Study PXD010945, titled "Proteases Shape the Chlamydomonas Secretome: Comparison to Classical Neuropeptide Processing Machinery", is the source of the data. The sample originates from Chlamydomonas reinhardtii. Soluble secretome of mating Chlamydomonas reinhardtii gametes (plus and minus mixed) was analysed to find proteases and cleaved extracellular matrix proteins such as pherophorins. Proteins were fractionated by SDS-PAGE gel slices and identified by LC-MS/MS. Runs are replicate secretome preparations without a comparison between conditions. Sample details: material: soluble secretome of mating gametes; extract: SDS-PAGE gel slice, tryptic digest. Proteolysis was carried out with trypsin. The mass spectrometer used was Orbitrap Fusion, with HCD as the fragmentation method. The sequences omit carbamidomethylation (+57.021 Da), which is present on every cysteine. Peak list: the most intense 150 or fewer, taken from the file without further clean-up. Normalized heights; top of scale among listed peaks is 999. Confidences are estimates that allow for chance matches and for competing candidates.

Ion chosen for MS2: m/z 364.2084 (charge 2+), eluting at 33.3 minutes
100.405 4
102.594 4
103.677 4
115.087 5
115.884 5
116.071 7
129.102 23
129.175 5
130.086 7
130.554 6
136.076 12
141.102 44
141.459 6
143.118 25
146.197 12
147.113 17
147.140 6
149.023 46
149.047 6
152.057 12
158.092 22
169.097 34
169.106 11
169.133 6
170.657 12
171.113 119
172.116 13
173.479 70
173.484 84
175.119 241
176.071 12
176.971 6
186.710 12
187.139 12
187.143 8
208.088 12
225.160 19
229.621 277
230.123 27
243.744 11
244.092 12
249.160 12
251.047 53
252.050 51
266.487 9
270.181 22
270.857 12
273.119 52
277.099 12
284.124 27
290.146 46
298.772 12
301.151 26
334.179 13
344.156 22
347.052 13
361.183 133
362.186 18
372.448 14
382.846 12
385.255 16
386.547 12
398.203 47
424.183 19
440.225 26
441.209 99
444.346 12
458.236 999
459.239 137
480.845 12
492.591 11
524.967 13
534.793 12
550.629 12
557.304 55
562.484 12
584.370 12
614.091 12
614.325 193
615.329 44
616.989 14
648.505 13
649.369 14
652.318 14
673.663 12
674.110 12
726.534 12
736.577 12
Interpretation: LGVPADR
ID confidence: very high
Modifications: none
Theoretical neutral mass: 726.4024 Da
Precursor error: -0.3 ppm
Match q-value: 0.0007
Measured neutral mass: 726.402 Da
Identified fragments: 175.119: y1, 290.146: y2, 361.183: y3, 458.236: y4, 229.621: y4^2, 557.304: y5, 614.325: y6, 171.113: b2, 270.181: b3, 158.092: y1-NH3, 273.119: y2-NH3, 344.156: y3-NH3, 440.225: y4-H2O, 441.209: y4-NH3, 143.118: a2, 141.102: internal PA-CO, 169.097: internal PA, 284.124: internal PAD, 172.116: b2 isotope, 230.123: y4^2 isotope, 362.186: y3 isotope, 459.239: y4 isotope, 615.329: y6 isotope